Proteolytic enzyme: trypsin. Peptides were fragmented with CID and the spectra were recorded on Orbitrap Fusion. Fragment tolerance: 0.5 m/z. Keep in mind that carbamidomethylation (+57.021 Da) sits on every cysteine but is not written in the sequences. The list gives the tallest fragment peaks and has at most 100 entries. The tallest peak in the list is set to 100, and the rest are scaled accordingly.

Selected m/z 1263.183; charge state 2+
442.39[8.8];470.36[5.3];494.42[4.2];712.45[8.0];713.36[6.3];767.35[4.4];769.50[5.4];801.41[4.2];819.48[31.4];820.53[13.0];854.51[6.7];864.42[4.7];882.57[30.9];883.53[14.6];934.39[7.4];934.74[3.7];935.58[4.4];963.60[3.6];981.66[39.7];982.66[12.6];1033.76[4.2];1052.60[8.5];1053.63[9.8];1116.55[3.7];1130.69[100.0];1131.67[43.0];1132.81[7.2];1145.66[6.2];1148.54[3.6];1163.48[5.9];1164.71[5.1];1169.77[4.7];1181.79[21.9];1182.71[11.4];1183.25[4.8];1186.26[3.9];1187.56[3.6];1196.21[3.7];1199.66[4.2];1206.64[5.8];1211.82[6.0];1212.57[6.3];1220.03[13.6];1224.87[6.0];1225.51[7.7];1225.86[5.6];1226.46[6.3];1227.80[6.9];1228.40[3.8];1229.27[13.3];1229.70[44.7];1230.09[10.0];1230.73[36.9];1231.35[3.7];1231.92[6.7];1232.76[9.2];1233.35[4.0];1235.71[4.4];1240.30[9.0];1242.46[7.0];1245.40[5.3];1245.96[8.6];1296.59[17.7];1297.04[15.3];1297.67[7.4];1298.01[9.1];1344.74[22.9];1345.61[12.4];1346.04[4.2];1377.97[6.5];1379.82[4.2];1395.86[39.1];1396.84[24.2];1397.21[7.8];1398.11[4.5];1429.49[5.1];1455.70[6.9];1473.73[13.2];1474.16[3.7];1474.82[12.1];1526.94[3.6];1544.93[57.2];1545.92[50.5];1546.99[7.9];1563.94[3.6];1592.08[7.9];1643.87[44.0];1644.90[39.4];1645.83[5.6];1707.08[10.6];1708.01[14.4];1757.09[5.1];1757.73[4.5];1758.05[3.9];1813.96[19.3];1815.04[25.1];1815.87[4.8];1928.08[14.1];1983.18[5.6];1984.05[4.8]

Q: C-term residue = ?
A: R, that is, arginine.

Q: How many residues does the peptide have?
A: Its length is 23 residues.

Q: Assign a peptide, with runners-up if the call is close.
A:
* KLLDELGIVAEDVPVDEFTPLGR | 0.99

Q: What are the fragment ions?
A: 1130.69 = y(10), 1544.93 = y(14), 1545.92 = y(14) isotope, 1229.70 = y(11), 1643.87 = y(15), 1131.67 = y(10) isotope, 981.66 = b(9), 1644.90 = y(15) isotope, 1395.86 = b(13), 819.48 = y(7), 882.57 = b(8), 1815.04 = y(17) isotope, 1396.84 = b(13) isotope, 1344.74 = y(12), 1181.79 = b(11), 1813.96 = y(17), 883.53 = b(8) isotope, 1473.73 = y(13), 820.53 = y(7) isotope, 982.66 = b(9) isotope, 1345.61 = y(12) isotope, 1182.71 = b(11) isotope, 1707.08 = b(16), 442.39 = y(4) or a(4), 1052.60 = b(10), 712.45 = b(6), 1592.08 = b(15), 934.39 = y(8), 1455.70 = y(13)-H2O, 1212.57 = y(11)-NH3, 1983.18 = b(18), 769.50 = b(7), 470.36 = b(4), 1757.09 = y(16), 1984.05 = b(18) isotope, 801.41 = y(7)-H2O, 1563.94 = a(15), 963.60 = b(9)-H2O

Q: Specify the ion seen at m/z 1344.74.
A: The signal at m/z 1344.74 corresponds to y(12), namely the last 12 residues (DVPVDEFTPLGR), charge 1+.

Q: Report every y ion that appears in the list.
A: y7, y8, y10, y11, y12, y13, y14, y15, y16 and y17.